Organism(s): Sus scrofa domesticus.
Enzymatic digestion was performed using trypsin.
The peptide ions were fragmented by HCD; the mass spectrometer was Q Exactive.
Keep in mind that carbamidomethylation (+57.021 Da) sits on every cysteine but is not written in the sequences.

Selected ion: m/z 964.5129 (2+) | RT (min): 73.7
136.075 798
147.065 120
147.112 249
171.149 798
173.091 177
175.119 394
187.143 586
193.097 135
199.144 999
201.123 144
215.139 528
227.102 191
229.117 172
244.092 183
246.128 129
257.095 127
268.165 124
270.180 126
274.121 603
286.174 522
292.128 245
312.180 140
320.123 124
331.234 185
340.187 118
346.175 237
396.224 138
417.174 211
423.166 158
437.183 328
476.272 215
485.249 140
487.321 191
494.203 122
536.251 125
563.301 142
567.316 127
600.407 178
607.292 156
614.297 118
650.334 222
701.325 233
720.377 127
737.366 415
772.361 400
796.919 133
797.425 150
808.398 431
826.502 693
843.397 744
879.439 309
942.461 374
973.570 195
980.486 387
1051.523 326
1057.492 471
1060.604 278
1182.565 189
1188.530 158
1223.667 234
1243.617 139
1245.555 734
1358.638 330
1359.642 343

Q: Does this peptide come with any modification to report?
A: Negative.

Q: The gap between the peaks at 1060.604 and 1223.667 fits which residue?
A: Between the peaks lies a gap of 163.063, matching tyrosine (Y), for which the residue mass is 163.063.

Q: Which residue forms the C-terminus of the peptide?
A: Lysine, K.

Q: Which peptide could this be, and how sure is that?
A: TLAAGYQYSFPELGVALK
Estimated confidence: 99%

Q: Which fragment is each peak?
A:
m/z 147.11: y1
m/z 331.23: y3
m/z 487.32: y5
m/z 600.41: y6
m/z 826.50: y8
m/z 973.57: y9
m/z 1060.60: y10
m/z 1223.67: y11
m/z 215.14: b2
m/z 286.17: b3
m/z 268.17: b3-H2O
m/z 396.22: b5-H2O
m/z 187.14: a2
m/z 270.18: int. LGV
m/z 292.13: int. AGY
m/z 340.19: int. PEL
m/z 567.32: int. PELGVA
m/z 136.08: imm. Y

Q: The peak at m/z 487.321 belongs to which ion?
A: What appears at m/z 487.321 is y5, namely the last 5 residues (GVALK), charge 1+.